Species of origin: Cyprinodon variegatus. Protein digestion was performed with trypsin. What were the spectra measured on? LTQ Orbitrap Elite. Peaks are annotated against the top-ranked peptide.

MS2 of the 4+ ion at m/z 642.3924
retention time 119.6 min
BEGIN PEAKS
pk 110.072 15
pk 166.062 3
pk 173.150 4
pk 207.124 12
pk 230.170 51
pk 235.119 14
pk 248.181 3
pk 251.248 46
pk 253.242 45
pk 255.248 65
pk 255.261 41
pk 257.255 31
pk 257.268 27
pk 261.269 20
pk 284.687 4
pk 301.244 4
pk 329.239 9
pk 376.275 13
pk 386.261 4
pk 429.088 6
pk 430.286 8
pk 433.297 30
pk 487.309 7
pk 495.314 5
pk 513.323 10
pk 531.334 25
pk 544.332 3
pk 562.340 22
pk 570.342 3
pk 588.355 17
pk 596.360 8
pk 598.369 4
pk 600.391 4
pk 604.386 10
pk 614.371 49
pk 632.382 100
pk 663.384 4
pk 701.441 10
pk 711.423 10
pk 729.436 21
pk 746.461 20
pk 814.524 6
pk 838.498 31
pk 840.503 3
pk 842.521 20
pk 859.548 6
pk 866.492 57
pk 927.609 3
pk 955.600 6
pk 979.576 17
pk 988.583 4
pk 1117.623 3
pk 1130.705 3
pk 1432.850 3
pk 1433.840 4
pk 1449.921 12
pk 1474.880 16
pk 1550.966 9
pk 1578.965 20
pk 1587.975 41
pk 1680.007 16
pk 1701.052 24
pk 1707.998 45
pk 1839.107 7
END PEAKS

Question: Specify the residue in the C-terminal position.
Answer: Residue: lysine (K).

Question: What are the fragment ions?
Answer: 376.275 is y1; 433.297 is y2; 562.340 is y3; 746.461 is y5; 859.548 is y6; 988.583 is y7; 1117.623 is y8; 1474.880 is y9; 1587.975 is y10; 1701.052 is y11; 329.239 is b1; 430.286 is b2; 531.334 is b3; 632.382 is b4; 729.436 is b5; 866.492 is b6; 979.576 is b7; 1449.921 is b9; 1578.965 is b10; 1707.998 is b11; 544.332 is y3-H2O; 842.521 is y6-NH3; 513.323 is b3-H2O; 614.371 is b4-H2O; 711.423 is b5-H2O; 301.244 is a1; 604.386 is a4; 701.441 is a5; 838.498 is a6; 1550.966 is a10; 1680.007 is a11; 207.124 is int PH-CO; 235.119 is int PH; 487.309 is int K[TMT6plex]E; 600.391 is int LK[TMT6plex]E; 110.072 is imm. H; 230.170 is intact tag

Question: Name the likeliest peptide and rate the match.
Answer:
1) [TMT6plex]-VTTTPHILK[TMT6plex]EELLAEGK[TMT6plex], probability 0.99

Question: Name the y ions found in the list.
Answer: y1, y2, y3, y5, y6, y7, y8, y9, y10 and y11.